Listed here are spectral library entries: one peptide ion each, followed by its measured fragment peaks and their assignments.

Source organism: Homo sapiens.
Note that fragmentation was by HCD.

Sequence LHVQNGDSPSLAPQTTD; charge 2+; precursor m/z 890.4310
561.253 = 1.00 y(5)
1219.610 = 0.89 b(12)
632.290 = 0.26 y(6)
1148.572 = 0.20 b(11)
844.381 = 0.19
851.403 = 0.10 b(8)
1030.482 = 0.10
226.119 = 0.09 PQ internal
773.389 = 0.09 b(15)²⁺
764.375 = 0.08 b(7)
929.461 = 0.08 y(9)
814.906 = 0.08 b(16)-H2O²⁺
543.242 = 0.08 y(5)-H2O
327.167 = 0.07 PQT internal
881.426 = 0.06 precursor-H2O²⁺
823.913 = 0.05 b(16)²⁺
733.316 = 0.05
1444.721 = 0.05 b(14)
1130.563 = 0.05 b(11)-H2O
336.141 = 0.04 y(3)
1202.583 = 0.04 b(12)-NH3
872.419 = 0.04
544.233 = 0.04
1216.586 = 0.04
428.215 = 0.03 PQTT internal
1035.490 = 0.03 b(10)
943.452 = 0.03
722.866 = 0.03 b(14)²⁺
1016.494 = 0.03 y(10)
203.104 = 0.03 TT internal
1129.551 = 0.03
565.227 = 0.03
1201.608 = 0.03 b(12)-H2O
309.156 = 0.03 PQT-H2O internal
805.899 = 0.03
1191.616 = 0.02 a(12)
901.403 = 0.02
592.319 = 0.02 b(5)
919.415 = 0.02
478.278 = 0.02 b(4)
410.206 = 0.02
751.328 = 0.02
833.393 = 0.02 b(8)-H2O
745.374 = 0.02 y(7)
464.200 = 0.02 y(4)
525.232 = 0.02
251.151 = 0.02 b(2)
350.219 = 0.02 b(3)
235.093 = 0.02 y(2)
398.205 = 0.01 APQT internal
614.281 = 0.01 y(6)-H2O
1302.593 = 0.01 y(13)
610.308 = 0.01 b(12)²⁺
802.347 = 0.01
318.130 = 0.01 y(3)-H2O
1316.670 = 0.01 b(13)
937.431 = 0.01
494.190 = 0.01
Match confidence: 99%

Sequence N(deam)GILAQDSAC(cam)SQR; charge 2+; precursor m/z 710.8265
1022.428 = 1.00 y(9)
286.139 = 0.76 b(3)
951.389 = 0.71 y(8)
209.128 = 0.64
823.333 = 0.64 y(7)
708.306 = 0.44 y(6)
258.144 = 0.42 a(3)
1138.583 = 0.31
1135.514 = 0.30 y(10)
129.102 = 0.30
153.138 = 0.28
280.165 = 0.27
569.794 = 0.24
181.133 = 0.24
399.222 = 0.21 b(4)
371.229 = 0.20 a(4)
175.118 = 0.20 y(1)
442.264 = 0.19 a(5)
550.236 = 0.17 y(4)
1209.620 = 0.17
470.262 = 0.16 b(5)
621.276 = 0.15 y(5)
920.949 = 0.15
569.290 = 0.14
110.071 = 0.14
390.209 = 0.13 y(3)
934.364 = 0.13 y(8)-NH3
357.178 = 0.12
101.071 = 0.12 imm Q
147.113 = 0.12
251.149 = 0.11
1041.527 = 0.11
240.134 = 0.11
1137.579 = 0.11
185.128 = 0.11 LA internal
223.155 = 0.11
143.118 = 0.10 GI-CO internal
120.081 = 0.10
560.787 = 0.09
171.112 = 0.09 GI internal
241.117 = 0.09
199.180 = 0.09 IL-CO internal
227.174 = 0.08 IL internal
1005.406 = 0.08 y(9)-NH3
329.181 = 0.08
372.227 = 0.08
1063.578 = 0.08
157.133 = 0.07 LA-CO internal
992.476 = 0.07
659.341 = 0.07
257.124 = 0.07
568.774 = 0.07
954.484 = 0.07
147.075 = 0.07
312.154 = 0.07
130.086 = 0.07
1210.598 = 0.06
157.097 = 0.06
303.177 = 0.06 y(2)
185.092 = 0.06
1169.510 = 0.06
200.139 = 0.06
795.428 = 0.05
611.305 = 0.04
Match confidence: 99%

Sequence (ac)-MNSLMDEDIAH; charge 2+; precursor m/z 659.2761
357.123 = 1.00 b(3)-H2O
830.333 = 0.72 y(7)
156.077 = 0.66 y(1)
315.040 = 0.62
699.294 = 0.45 y(6)
227.114 = 0.42 y(2)
174.058 = 0.37 b(1)
184.072 = 0.36 NS-H2O internal
375.133 = 0.34 b(3)
496.989 = 0.31
110.072 = 0.22 imm H
943.416 = 0.22 y(8)
288.101 = 0.22 b(2)
146.063 = 0.21 a(1)
471.990 = 0.21
360.103 = 0.20 DED internal
470.206 = 0.19 b(4)-H2O
284.009 = 0.18
584.267 = 0.17 y(5)
340.198 = 0.15 y(3)
273.029 = 0.14
491.144 = 0.14 MDED internal
539.005 = 0.14
315.167 = 0.12 NSL internal
136.076 = 0.12
472.185 = 0.11
157.060 = 0.11
675.264 = 0.11
202.082 = 0.11 NS internal
347.136 = 0.10 a(3)
297.029 = 0.09
297.155 = 0.09 NSL-H2O internal
443.191 = 0.08
174.088 = 0.06 NS-CO internal
185.165 = 0.06
201.123 = 0.06 SL internal
520.997 = 0.06
455.224 = 0.06 y(4)
1030.456 = 0.06 y(9)
775.434 = 0.06
274.014 = 0.05
604.230 = 0.05
229.118 = 0.05 DI internal
120.081 = 0.05
129.102 = 0.05
256.002 = 0.05
215.139 = 0.05
442.213 = 0.04
183.113 = 0.04 SL-H2O internal
209.103 = 0.04 y(2)-H2O
788.355 = 0.04
244.074 = 0.04
373.118 = 0.04
576.235 = 0.04
566.251 = 0.03 y(5)-H2O
1197.247 = 0.03
147.113 = 0.03
867.378 = 0.03
479.970 = 0.03
270.144 = 0.03
455.967 = 0.03
975.556 = 0.03
339.112 = 0.03
173.128 = 0.03 SL-CO internal
Match confidence: 99%

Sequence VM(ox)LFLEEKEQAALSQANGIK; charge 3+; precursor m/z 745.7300
166.087 = 1.00
633.301 = 0.93
718.391 = 0.63
247.112 = 0.54 b(2)
717.391 = 0.47 y(7)
830.476 = 0.26 y(8)
360.196 = 0.25 b(3)
901.513 = 0.25 y(9)
972.549 = 0.20 y(10)
230.085 = 0.20
995.539 = 0.16 y(18)²⁺+i
1229.654 = 0.15 y(12)
129.103 = 0.14 y(1)-H2O
261.160 = 0.12 LF internal
502.299 = 0.12 y(5)
995.038 = 0.11 y(18)²⁺
938.494 = 0.11 y(17)²⁺
240.135 = 0.11 EK-H2O internal
605.306 = 0.09
1100.606 = 0.09 y(11)
233.165 = 0.09 LF-CO internal
431.261 = 0.09 y(4)
183.113 = 0.09 b(2)-CH4SO
504.256 = 0.09
630.360 = 0.08 y(6)
408.196 = 0.08 M(ox)LF internal
317.220 = 0.08 y(3)
120.081 = 0.08 imm F
864.964 = 0.07 y(16)²⁺
1083.578 = 0.06 y(11)-NH3
261.128 = 0.06 M(ox)L internal
613.336 = 0.06 y(6)-NH3
233.133 = 0.06 M(ox)L-CO internal
296.198 = 0.06 b(3)-CH4SO
369.178 = 0.05
743.898 = 0.05 y(14)²⁺
243.135 = 0.05 LE internal
507.264 = 0.05 b(4)
679.382 = 0.05 y(13)²⁺
700.366 = 0.05 y(7)-NH3
986.531 = 0.05 y(18)-NH3²⁺
147.113 = 0.05 y(1)
632.323 = 0.05 b(10)²⁺
1212.642 = 0.05
155.118 = 0.04
479.270 = 0.04 a(4)
808.919 = 0.04
372.178 = 0.04 LEE internal
808.428 = 0.04 y(15)²⁺
758.376 = 0.04
519.249 = 0.04 FLEE internal
130.087 = 0.04 y(1)-NH3
528.285 = 0.04
258.147 = 0.04 EK internal
768.348 = 0.04
498.220 = 0.04
839.387 = 0.04
889.469 = 0.04
799.418 = 0.03 y(15)-H2O²⁺
1357.757 = 0.03 y(13)
374.246 = 0.03 LFL internal
871.460 = 0.03
856.452 = 0.03 y(16)-NH3²⁺
390.204 = 0.03 FLE internal
Match confidence: 99%